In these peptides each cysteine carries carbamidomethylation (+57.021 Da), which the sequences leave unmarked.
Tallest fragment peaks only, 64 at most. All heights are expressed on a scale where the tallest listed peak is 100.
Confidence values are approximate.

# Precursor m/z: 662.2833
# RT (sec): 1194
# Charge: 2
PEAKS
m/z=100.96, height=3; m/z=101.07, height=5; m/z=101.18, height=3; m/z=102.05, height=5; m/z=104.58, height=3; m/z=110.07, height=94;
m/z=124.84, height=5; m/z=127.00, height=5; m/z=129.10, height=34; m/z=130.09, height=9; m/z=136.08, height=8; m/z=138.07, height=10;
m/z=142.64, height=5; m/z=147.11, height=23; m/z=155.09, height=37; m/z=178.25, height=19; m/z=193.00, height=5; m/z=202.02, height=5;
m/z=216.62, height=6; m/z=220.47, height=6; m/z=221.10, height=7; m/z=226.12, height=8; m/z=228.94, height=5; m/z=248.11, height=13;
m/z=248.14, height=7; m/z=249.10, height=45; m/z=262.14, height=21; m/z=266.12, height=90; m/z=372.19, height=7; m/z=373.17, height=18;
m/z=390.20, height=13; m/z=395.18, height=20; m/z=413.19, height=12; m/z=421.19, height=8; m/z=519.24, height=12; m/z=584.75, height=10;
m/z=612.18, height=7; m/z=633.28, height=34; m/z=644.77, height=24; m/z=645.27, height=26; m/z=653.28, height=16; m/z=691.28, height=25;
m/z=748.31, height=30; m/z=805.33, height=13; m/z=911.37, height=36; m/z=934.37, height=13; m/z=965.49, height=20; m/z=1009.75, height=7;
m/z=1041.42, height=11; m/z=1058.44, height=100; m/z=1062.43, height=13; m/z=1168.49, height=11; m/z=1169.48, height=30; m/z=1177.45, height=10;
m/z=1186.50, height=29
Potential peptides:
1. HQFYDNEQDK | secure, 99%
Cleavages seen: 9 of 9 | Observed mass: 1322.552 Da | Cleavage: one end was not made by the enzyme | Residues the ladder does not order: none
Ions assigned: imm Q 101.07; imm E 102.05; imm H 110.07; y1-H2O 129.10; y1-NH3 130.09; imm Y 136.08; y1 147.11; b2-H2O 248.11; b2-NH3 249.10; y2 262.14; b2 266.12; y3-H2O 372.19; y3-NH3 373.17; y3 390.20; b3-H2O 395.18; b3 413.19; y4 519.24; y9-H2O^2+ 584.75; y5 633.28; prec-H2O^2+ 653.28; b5 691.28; y6 748.31; b6 805.33; y7 911.37; b7 934.37; y8-NH3 1041.42; y8 1058.44; b8 1062.43; y9-H2O 1168.49; y9-NH3 1169.48; b9 1177.45; y9 1186.50

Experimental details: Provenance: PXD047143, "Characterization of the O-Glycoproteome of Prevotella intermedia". The sample under study is from Prevotella intermedia ATCC 25611 = DSM 20706. Sample details: strain: ATCC 25611. Protease for the digest: trypsin. These spectra were measured on Orbitrap Fusion Lumos.